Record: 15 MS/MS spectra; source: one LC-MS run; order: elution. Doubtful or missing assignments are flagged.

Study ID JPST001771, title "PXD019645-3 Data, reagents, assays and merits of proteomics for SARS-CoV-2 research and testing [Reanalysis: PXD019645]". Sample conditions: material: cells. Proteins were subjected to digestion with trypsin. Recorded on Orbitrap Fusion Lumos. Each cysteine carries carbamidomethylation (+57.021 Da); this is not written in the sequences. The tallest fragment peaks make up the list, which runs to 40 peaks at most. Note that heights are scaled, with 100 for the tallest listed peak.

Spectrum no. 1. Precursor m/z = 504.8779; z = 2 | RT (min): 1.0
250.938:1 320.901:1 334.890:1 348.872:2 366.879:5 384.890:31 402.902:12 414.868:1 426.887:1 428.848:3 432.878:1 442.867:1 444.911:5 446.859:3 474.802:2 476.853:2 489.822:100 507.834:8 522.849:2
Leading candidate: no confident match
Neutral mass: 1007.741 Da

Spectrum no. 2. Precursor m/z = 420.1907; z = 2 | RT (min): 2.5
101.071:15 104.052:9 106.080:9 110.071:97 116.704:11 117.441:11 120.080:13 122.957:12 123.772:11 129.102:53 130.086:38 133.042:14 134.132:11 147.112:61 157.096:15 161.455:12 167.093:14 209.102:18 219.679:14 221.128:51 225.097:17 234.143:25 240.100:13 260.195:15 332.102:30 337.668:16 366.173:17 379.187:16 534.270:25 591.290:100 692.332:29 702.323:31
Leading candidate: M[Oxidation]TGNCLK
Confidence: 95%
Calculated mass: 838.3677 Da
Bond coverage: 5 of 6
Neutral mass: 838.367 Da
Peak annotations: 104.052 immonium M, 129.102 y1-H2O, 130.086 y1-NH3, 133.042 immonium C(cam), 147.112 y1, 260.195 y2, 332.102 int(GNC), 337.668 y6-H2O 2+, 534.270 y4, 591.290 y5, 692.332 y6

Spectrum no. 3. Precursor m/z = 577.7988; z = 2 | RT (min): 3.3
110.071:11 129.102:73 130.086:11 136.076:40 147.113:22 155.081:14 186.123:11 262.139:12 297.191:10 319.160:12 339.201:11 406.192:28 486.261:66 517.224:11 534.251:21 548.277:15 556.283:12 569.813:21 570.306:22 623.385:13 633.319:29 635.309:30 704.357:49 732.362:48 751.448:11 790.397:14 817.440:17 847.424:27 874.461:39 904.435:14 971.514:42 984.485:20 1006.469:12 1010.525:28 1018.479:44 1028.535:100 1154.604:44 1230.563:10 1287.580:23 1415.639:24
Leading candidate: IGHGGTLDSAAR
Confidence: 75%
Runners-up: something unlisted [25%]
Neutral mass: 1153.583 Da
Peak annotations: 110.071 immonium H, 262.139 b6 2+, 790.397 y8, 847.424 y9, 984.485 y10

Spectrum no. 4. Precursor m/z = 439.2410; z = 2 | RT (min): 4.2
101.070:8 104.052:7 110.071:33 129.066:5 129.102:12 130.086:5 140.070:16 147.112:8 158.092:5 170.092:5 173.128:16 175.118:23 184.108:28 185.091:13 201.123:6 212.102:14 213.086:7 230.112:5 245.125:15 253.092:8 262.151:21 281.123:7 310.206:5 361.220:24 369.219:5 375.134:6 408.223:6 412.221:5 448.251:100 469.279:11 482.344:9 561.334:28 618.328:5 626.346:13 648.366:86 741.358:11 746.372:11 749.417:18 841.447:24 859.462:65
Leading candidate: QTSLSVSR
Confidence: 98%
Calculated mass: 876.4665 Da
Bond coverage: 7 of 7
Neutral mass: 876.467 Da
Peak annotations: 101.070 a1, 158.092 y1-NH3, 173.128 int(SL-CO), 175.118 y1, 201.123 int(SL), 212.102 b2-H2O, 213.086 b2-NH3, 230.112 b2, 245.125 y2-NH3, 262.151 y2, 361.220 y3, 412.221 b4-H2O, 448.251 y4, 561.334 y5, 648.366 y6, 749.417 y7

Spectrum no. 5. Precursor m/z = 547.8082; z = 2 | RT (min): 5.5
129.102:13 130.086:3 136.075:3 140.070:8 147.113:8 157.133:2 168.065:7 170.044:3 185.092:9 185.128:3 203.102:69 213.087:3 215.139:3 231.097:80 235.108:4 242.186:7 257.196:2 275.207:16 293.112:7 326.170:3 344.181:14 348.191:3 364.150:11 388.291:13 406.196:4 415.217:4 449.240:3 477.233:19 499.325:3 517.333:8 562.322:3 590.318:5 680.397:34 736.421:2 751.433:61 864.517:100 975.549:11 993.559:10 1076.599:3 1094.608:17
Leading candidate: TELFDLKTK
Confidence: 65%
Runners-up: TELFDLTKK [10%]; something unlisted [25%]
Neutral mass: 1093.602 Da
Peak annotations (first sequence): 129.102 y1-H2O, 130.086 y1-NH3, 147.113 y1, 203.102 a2, 213.087 b2-H2O, 231.097 b2, 242.186 int(LK), 326.170 b3-H2O, 344.181 b3, 751.433 y6, 864.517 y7, 975.549 y8-H2O, 993.559 y8, 1094.608 parent

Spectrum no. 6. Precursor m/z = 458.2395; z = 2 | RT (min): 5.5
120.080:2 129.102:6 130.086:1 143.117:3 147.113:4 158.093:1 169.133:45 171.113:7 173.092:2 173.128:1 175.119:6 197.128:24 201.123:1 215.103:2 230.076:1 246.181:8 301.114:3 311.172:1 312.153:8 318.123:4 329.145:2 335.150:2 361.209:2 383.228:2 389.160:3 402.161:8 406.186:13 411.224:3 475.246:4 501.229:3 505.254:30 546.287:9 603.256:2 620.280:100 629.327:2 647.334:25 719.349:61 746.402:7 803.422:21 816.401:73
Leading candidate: no reliable match
Neutral mass: 914.464 Da

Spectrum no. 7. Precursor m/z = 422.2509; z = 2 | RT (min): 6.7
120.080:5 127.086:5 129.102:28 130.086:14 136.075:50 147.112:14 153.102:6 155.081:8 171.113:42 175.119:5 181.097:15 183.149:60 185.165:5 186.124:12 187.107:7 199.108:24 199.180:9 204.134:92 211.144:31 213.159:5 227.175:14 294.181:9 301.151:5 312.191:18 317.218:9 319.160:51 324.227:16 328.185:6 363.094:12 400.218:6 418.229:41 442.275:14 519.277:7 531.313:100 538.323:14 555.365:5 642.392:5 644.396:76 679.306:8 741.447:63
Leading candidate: no reliable match
Neutral mass: 842.487 Da

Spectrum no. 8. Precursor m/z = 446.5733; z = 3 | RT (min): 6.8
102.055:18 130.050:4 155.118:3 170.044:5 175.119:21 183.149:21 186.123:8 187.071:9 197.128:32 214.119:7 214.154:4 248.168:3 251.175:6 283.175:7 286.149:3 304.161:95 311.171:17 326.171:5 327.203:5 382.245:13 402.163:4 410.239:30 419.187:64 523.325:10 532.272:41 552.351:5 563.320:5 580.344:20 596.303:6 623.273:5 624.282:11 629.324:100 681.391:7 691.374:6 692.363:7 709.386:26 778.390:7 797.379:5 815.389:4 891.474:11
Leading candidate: unknown
Neutral mass: 1336.698 Da

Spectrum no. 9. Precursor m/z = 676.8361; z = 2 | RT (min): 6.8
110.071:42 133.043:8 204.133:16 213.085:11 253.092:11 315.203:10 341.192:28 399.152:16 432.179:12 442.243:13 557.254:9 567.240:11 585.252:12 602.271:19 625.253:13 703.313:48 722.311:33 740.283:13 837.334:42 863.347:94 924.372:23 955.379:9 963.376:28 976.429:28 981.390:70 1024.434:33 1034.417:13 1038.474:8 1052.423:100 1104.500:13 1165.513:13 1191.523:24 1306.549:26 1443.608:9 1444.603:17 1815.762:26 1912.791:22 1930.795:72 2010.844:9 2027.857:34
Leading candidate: no reliable match
Neutral mass: 1351.658 Da

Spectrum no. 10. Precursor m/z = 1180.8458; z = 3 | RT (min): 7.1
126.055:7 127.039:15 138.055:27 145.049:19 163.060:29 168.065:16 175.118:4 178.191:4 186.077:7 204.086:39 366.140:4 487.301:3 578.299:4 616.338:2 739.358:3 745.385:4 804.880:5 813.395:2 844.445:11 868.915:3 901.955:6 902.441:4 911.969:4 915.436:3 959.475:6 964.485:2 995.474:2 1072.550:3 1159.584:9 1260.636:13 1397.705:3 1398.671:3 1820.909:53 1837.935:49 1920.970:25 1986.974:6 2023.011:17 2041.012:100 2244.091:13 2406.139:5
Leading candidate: unknown
Neutral mass: 3539.516 Da

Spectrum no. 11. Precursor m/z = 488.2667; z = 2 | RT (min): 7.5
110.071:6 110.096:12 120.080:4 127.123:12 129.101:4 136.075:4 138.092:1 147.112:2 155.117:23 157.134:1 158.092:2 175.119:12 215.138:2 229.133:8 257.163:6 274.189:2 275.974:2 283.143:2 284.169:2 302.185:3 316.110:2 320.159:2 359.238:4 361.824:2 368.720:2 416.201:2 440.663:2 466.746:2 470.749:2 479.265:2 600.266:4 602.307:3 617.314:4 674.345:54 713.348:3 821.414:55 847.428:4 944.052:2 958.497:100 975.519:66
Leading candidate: none found
Neutral mass: 974.519 Da

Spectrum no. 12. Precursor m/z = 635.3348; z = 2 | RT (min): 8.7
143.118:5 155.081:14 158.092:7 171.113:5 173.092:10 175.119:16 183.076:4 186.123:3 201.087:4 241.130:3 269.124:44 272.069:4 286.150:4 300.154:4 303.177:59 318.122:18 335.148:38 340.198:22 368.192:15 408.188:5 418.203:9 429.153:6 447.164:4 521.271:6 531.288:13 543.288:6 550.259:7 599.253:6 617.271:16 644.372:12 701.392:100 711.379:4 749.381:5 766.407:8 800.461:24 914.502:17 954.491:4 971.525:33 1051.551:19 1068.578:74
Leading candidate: not identified
Neutral mass: 1268.655 Da

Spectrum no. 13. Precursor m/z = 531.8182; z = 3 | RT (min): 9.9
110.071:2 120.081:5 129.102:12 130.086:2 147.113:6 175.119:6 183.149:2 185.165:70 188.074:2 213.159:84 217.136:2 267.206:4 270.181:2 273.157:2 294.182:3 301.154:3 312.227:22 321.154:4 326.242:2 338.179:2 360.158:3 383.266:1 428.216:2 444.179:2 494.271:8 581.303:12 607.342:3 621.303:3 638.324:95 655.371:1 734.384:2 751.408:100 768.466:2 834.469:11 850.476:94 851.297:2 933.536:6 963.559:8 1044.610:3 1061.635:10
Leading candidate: unidentified
Neutral mass: 1592.433 Da

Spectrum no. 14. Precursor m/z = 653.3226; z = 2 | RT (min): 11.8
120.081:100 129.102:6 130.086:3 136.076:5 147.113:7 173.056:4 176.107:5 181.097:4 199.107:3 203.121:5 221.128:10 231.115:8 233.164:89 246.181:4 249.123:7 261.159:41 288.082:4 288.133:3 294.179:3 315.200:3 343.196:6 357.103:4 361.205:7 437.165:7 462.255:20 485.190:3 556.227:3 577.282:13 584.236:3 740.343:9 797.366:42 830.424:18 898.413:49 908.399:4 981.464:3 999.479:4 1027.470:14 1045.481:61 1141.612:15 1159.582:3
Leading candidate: unknown
Neutral mass: 1304.631 Da

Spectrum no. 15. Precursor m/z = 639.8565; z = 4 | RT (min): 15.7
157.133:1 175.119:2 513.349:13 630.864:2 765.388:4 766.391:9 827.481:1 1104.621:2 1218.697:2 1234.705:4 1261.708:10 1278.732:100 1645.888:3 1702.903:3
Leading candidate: no confident match
Neutral mass: 2555.397 Da